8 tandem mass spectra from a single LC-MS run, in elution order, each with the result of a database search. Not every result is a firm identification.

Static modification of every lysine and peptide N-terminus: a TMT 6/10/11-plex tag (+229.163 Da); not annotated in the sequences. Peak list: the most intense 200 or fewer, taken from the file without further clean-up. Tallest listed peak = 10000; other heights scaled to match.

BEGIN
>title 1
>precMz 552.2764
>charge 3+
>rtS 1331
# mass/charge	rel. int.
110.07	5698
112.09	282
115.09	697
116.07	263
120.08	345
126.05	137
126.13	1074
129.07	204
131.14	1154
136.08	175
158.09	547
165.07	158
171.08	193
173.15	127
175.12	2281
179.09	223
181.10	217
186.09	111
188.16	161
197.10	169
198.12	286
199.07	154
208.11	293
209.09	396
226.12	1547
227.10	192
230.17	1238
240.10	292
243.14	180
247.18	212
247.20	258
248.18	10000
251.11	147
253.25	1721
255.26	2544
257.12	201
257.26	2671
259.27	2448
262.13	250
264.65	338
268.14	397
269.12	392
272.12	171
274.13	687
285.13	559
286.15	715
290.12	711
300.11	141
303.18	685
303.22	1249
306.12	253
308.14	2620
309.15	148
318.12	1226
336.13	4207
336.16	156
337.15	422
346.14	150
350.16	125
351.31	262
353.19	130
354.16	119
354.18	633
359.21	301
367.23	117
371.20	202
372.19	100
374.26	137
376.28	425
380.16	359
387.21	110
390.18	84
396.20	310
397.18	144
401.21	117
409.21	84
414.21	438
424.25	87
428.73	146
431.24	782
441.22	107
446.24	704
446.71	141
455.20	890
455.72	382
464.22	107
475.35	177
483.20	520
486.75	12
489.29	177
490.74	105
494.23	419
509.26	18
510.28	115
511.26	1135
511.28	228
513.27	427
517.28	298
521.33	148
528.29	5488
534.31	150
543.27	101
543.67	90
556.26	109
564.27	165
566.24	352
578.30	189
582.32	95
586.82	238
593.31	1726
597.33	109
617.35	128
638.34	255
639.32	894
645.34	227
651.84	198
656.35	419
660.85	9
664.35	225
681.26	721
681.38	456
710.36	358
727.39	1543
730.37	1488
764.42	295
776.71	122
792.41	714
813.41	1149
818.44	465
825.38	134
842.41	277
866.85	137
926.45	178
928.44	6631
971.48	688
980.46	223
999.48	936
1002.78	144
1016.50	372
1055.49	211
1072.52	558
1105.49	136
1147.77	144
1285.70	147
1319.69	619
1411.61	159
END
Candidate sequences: {"Q[Ammonia-loss]SHFTDAQPQQR": "70%"}
Ion assignments: 175.12 -> y1; 303.18 -> y2; 431.24 -> y3; 528.29 -> y4; 264.65 -> y4++; 656.35 -> y5; 727.39 -> y6; 842.41 -> y7; 813.41 -> b5; 928.44 -> b6; 999.48 -> b7; 564.27 -> b8++; 158.09 -> y1-NH3; 286.15 -> y2-NH3; 414.21 -> y3-NH3; 510.28 -> y4-H2O; 511.26 -> y4-NH3; 639.32 -> y5-NH3; 710.36 -> y6-NH3; 825.38 -> y7-NH3; 1072.52 -> y9-H2O; 455.72 -> b6-H2O++; 971.48 -> a7; 354.18 -> QPQ internal; 110.07 -> immonium H; 112.09 -> immonium R-NH3; 120.08 -> immonium F; 230.17 -> cleaved tag; 126.13 -> reporter; 131.14 -> reporter

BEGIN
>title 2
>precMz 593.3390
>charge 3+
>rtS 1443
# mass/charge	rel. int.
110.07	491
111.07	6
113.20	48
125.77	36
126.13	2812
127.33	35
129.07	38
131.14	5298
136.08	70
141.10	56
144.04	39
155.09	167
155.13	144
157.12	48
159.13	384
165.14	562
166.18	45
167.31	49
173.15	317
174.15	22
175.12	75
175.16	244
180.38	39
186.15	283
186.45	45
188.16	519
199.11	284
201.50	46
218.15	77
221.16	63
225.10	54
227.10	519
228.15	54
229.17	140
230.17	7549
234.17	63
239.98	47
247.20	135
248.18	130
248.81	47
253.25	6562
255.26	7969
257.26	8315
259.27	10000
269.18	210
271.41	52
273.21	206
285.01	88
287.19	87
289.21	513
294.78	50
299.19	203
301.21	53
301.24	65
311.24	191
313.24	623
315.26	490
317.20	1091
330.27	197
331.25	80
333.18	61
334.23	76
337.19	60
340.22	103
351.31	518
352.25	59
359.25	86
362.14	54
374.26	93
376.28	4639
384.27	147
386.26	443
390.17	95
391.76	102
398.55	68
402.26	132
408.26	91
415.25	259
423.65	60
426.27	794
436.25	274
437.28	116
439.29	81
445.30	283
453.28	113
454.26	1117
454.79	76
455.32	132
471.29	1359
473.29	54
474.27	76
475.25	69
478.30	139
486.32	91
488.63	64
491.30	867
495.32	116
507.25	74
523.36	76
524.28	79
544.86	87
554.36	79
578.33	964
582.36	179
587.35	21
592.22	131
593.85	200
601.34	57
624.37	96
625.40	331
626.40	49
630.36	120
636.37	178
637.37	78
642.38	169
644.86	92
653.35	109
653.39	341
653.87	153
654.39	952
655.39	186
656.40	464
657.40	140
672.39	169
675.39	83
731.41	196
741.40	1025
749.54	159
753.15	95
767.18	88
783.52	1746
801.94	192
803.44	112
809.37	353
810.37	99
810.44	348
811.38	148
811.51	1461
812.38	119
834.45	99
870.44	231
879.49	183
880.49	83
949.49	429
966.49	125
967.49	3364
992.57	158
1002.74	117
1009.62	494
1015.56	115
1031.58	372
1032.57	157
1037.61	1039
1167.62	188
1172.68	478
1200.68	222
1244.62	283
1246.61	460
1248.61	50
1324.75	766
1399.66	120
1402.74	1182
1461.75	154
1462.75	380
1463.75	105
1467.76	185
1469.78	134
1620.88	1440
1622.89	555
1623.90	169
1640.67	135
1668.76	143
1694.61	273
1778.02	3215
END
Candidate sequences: {"SHKPEYSN[Deamidated]K": "99%"}
Calculated monoisotopic mass: 1776.9979 Da; Error: -1.5 ppm; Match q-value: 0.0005; Order taken from the database: none
Ion assignments: 376.28 -> y1; 491.30 -> y2; 578.33 -> y3; 741.40 -> y4; 870.44 -> y5; 967.49 -> y6; 1324.75 -> y7; 731.41 -> y8++; 317.20 -> b1; 454.26 -> b2; 811.51 -> b3; 454.79 -> b4++; 1037.61 -> b5; 1200.68 -> b6; 1402.74 -> b8; 359.25 -> y1-NH3; 473.29 -> y2-H2O; 474.27 -> y2-NH3; 949.49 -> y6-H2O; 475.25 -> y6-H2O++; 653.87 -> y7-H2O++; 436.25 -> b2-H2O; 289.21 -> a1; 426.27 -> a2; 783.52 -> a3; 1009.62 -> a5; 1172.68 -> a6; 390.17 -> PEY internal; 592.22 -> PEYSN[Deamidated] internal; 110.07 -> immonium H; 136.08 -> immonium Y; 230.17 -> cleaved tag; 126.13 -> reporter; 131.14 -> reporter; 111.07 -> immonium H isotope

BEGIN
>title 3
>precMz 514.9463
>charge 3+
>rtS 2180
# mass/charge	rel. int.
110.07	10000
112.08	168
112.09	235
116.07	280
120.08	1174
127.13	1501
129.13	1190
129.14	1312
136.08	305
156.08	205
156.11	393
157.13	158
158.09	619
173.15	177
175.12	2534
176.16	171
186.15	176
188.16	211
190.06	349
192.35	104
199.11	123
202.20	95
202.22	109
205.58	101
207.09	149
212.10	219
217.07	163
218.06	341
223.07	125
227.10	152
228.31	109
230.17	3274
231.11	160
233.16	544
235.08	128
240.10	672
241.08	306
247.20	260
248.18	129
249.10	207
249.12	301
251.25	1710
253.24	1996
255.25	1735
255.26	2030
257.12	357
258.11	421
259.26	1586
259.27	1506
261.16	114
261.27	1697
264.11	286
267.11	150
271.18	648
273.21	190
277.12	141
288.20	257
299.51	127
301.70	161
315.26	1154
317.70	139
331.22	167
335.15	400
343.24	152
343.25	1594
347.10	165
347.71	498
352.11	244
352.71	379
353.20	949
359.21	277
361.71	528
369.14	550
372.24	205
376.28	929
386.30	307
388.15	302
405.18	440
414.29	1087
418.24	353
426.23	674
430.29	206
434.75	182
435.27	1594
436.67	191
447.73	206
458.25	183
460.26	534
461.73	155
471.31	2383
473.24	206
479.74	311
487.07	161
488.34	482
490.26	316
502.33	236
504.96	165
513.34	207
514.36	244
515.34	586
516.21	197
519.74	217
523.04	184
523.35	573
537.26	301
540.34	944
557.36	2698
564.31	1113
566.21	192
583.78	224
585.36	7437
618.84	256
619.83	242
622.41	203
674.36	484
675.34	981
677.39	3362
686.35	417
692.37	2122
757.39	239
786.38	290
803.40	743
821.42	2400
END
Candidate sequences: {"LAGNHEQEFLR": "99%"}
Calculated monoisotopic mass: 1541.8153 Da; Error: +1.1 ppm; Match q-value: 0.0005; Order taken from the database: none
Ion assignments: 175.12 -> y1; 288.20 -> y2; 435.27 -> y3; 564.31 -> y4; 692.37 -> y5; 821.42 -> y6; 479.74 -> y7++; 343.25 -> b1; 414.29 -> b2; 471.31 -> b3; 585.36 -> b4; 361.71 -> b5++; 426.23 -> b6++; 490.26 -> b7++; 158.09 -> y1-NH3; 271.18 -> y2-NH3; 418.24 -> y3-NH3; 674.36 -> y5-H2O; 675.34 -> y5-NH3; 803.40 -> y6-H2O; 352.71 -> b5-H2O++; 353.20 -> b5-NH3++; 315.26 -> a1; 386.30 -> a2; 557.36 -> a4; 233.16 -> FL-CO internal; 240.10 -> EQ-H2O internal; 249.10 -> HE-H2O internal; 249.12 -> EF-CO internal; 258.11 -> EQ internal; 261.16 -> FL internal; 267.11 -> HE internal; 277.12 -> EF internal; 405.18 -> QEF internal; 110.07 -> immonium H; 112.09 -> immonium R-NH3; 120.08 -> immonium F; 230.17 -> cleaved tag; 127.13 -> reporter; 129.13 -> reporter; 129.14 -> reporter

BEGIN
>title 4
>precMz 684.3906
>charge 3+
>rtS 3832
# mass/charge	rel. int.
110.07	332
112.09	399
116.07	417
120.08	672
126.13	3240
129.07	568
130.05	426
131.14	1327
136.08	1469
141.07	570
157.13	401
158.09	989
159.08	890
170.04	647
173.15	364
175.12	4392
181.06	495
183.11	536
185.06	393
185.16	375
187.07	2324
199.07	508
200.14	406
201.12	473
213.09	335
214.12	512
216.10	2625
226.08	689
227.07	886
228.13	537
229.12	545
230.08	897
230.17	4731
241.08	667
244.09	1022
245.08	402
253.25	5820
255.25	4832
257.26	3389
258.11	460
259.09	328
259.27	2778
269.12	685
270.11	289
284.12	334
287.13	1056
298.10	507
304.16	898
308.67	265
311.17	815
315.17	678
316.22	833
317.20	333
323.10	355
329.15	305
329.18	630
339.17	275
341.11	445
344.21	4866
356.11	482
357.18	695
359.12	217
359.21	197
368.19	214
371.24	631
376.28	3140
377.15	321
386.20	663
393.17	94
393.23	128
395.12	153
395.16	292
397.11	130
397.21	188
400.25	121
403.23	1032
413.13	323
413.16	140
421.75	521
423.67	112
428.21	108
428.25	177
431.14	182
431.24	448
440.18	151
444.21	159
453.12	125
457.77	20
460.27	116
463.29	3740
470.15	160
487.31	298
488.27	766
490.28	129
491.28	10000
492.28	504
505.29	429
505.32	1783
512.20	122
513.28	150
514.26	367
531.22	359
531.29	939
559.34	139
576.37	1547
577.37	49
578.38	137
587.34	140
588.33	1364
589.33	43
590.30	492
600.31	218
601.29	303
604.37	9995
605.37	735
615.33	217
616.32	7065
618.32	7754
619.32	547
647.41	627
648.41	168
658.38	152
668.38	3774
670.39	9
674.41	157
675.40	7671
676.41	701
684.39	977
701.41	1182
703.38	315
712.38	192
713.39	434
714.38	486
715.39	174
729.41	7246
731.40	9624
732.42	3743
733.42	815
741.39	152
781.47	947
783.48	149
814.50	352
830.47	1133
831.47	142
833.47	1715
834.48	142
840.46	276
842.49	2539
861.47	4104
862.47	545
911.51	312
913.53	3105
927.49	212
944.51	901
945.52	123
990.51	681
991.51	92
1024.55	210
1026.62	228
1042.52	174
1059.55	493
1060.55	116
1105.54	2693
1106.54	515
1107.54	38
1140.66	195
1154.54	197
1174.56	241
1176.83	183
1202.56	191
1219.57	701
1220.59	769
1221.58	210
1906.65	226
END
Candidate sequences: {"SNGQILAINEIYEK at M+1": "90%", "SNGQILAIN[Deamidated]EIYEK": "10%"}
Deamidation and a 13C precursor both add about 1 Da.
Calculated monoisotopic mass: 2049.1512 Da; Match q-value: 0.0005; Protein: 60S ribosomal protein L18a-2 (KIW84_015067, A0A9D5GZV6); Protein positions: 89-102; Order taken from the database: none
Ion assignments, assuming the first: 376.28 -> y1; 505.32 -> y2; 668.38 -> y3; 781.47 -> y4; 1024.55 -> y6; 317.20 -> b1; 431.24 -> b2; 488.27 -> b3; 616.32 -> b4; 729.41 -> b5; 842.49 -> b6; 913.53 -> b7; 1026.62 -> b8; 1140.66 -> b9; 487.31 -> y2-H2O; 712.38 -> b5-NH3; 460.27 -> a3; 588.33 -> a4; 701.41 -> a5; 814.50 -> a6; 136.08 -> immonium Y; 230.17 -> cleaved tag; 126.13 -> reporter; 131.14 -> reporter; 589.33 -> a4 isotope

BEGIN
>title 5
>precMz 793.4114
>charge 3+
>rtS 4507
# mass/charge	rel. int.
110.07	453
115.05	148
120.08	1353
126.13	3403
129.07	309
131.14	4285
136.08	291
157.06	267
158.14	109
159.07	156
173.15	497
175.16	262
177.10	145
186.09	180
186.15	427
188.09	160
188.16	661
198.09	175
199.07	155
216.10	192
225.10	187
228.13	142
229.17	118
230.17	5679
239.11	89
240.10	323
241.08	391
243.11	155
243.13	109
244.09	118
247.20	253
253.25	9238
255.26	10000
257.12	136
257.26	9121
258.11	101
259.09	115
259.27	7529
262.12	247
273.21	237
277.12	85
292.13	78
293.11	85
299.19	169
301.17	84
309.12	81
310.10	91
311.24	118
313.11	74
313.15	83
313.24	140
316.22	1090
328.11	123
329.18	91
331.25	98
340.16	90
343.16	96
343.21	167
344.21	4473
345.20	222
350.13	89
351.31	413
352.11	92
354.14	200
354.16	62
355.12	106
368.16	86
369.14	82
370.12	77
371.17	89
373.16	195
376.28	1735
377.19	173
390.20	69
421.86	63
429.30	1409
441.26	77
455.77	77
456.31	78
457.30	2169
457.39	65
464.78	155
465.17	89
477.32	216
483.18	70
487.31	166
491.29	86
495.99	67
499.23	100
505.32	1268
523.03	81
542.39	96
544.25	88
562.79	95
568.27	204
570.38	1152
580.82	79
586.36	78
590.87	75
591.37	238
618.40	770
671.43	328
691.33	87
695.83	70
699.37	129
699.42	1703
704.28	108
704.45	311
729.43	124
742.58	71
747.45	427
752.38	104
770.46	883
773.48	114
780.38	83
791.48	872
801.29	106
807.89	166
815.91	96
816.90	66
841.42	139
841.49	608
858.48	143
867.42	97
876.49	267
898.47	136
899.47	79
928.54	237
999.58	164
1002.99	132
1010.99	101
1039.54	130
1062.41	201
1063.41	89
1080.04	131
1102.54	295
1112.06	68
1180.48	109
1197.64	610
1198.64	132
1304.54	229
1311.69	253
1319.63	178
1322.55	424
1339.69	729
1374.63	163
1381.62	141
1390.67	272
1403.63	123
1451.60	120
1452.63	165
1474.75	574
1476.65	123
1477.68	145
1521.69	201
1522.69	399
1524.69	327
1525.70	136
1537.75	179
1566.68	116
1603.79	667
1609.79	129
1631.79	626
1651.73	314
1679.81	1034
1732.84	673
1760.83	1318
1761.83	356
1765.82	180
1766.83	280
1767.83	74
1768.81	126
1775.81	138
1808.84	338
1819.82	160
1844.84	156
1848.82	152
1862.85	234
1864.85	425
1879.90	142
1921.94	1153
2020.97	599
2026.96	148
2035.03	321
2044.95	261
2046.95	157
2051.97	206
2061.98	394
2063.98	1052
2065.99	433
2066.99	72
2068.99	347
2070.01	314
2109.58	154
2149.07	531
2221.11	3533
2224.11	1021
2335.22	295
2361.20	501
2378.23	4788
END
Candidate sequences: unknown

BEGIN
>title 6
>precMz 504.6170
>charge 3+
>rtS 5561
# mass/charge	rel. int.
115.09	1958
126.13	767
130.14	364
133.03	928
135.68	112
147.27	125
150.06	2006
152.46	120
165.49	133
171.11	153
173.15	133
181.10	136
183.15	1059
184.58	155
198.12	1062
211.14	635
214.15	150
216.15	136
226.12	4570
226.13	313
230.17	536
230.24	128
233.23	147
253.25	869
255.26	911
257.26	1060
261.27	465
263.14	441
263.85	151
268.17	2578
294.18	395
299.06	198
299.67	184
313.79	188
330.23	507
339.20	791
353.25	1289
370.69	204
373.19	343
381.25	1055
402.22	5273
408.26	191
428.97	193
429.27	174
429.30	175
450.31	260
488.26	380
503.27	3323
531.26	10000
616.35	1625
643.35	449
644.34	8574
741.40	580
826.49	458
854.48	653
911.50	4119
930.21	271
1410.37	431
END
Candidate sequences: {"GDELPLGIPQLM": "99%"}
Calculated monoisotopic mass: 1510.8268 Da; Error: +1.6 ppm; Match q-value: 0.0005; Protein: Oil body-associated protein 1A (KIW84_052913, A0A9D4WRN6); Protein positions: 152-163; Order taken from the database: G1-D2, P9-Q10
Ion assignments: 150.06 -> y1; 263.14 -> y2; 488.26 -> y4; 402.22 -> b2; 531.26 -> b3; 644.34 -> b4; 741.40 -> b5; 854.48 -> b6; 911.50 -> b7; 373.19 -> y3-H2O; 616.35 -> a4; 826.49 -> a6; 171.11 -> LG internal; 183.15 -> LP-CO internal; 198.12 -> PQ-CO internal; 211.14 -> LP internal; 226.12 -> PQ internal; 268.17 -> PLG internal; 339.20 -> IPQ internal; 381.25 -> LPLG internal; 230.17 -> cleaved tag; 126.13 -> reporter; 130.14 -> reporter

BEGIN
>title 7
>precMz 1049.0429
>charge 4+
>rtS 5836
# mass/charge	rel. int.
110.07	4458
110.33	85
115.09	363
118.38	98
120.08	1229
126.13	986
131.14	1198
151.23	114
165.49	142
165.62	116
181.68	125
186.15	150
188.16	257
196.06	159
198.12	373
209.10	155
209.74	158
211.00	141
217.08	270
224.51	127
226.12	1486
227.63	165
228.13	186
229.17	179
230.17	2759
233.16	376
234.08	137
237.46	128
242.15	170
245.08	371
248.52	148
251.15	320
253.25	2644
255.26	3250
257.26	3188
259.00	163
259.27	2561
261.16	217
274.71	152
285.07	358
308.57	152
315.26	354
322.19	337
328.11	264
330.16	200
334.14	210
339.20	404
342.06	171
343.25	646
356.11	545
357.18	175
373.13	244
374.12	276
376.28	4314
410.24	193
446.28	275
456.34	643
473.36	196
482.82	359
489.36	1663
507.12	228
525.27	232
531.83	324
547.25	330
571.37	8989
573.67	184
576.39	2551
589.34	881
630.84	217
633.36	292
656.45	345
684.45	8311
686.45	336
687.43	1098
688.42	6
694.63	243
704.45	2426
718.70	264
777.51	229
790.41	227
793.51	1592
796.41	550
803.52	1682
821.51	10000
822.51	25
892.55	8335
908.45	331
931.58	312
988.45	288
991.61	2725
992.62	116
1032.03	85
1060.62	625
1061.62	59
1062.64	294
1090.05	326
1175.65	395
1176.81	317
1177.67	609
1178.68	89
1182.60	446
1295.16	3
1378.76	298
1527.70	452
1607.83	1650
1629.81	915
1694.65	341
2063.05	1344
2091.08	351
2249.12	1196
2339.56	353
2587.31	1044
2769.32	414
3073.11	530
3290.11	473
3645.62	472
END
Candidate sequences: {"LLNLHAVADSNNDPQLADFIESEFLDEQVQSIK plus a sodium ion in place of a proton (+21.982 Da), site not determined": "40%"}
Ion assignments: 376.28 -> y1; 489.36 -> y2; 576.39 -> y3; 704.45 -> y4; 803.52 -> y5; 931.58 -> y6; 1060.62 -> y7; 1175.65 -> y8; 2063.05 -> y15; 1032.03 -> y15++; 2249.12 -> y17; 2587.31 -> y20; 343.25 -> b1; 456.34 -> b2; 686.45 -> y4-H2O; 687.43 -> y4-NH3; 315.26 -> a1; 242.15 -> AVA internal; 322.19 -> LHA internal; 334.14 -> ADF internal; 339.20 -> PQL internal; 357.18 -> EQV internal; 373.13 -> DEQ internal; 410.24 -> PQLA internal; 525.27 -> PQLAD internal; 110.07 -> immonium H; 120.08 -> immonium F; 230.17 -> cleaved tag; 126.13 -> reporter; 131.14 -> reporter; 688.42 -> y4-NH3 isotope; 1061.62 -> y7 isotope

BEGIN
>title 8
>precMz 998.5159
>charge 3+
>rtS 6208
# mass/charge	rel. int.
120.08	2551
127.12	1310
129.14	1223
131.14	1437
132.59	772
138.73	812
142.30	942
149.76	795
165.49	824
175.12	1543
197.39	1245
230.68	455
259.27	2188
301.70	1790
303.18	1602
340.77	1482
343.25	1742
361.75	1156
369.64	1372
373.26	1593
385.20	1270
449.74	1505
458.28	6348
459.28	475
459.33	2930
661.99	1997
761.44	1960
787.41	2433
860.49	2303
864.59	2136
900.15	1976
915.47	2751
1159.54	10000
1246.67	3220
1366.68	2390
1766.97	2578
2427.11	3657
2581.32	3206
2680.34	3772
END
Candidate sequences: {"IN[Deamidated]GNASQEDVFTQIDASLTTLLEQR": "90%"}
Calculated monoisotopic mass: 2992.5192 Da; Error: +2.2 ppm; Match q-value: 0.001; Order taken from the database: G3-S6, E8-D9, V10-I14, D15-L18, T19-E23
Ion assignments: 175.12 -> y1; 303.18 -> y2; 860.49 -> y7; 1246.67 -> y11; 343.25 -> b1; 458.28 -> b2; 787.41 -> b6; 915.47 -> b7; 1159.54 -> b9; 120.08 -> immonium F; 127.12 -> reporter; 129.14 -> reporter; 131.14 -> reporter; 459.28 -> b2 isotope

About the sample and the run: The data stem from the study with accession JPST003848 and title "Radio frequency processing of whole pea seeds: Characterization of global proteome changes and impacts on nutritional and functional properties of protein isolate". The specimen is from Lathyrus oleraceus subsp. oleraceus. Yellow pea seeds were treated with radio frequency processing and the protein isolate was analysed by TMT-labelled global proteomics. Runs are fractions of two TMT plexes; the mixed conditions are labelled within each run. Sample conditions: material: seed protein isolate. The digesting enzyme was trypsin. Instrument: Q Exactive.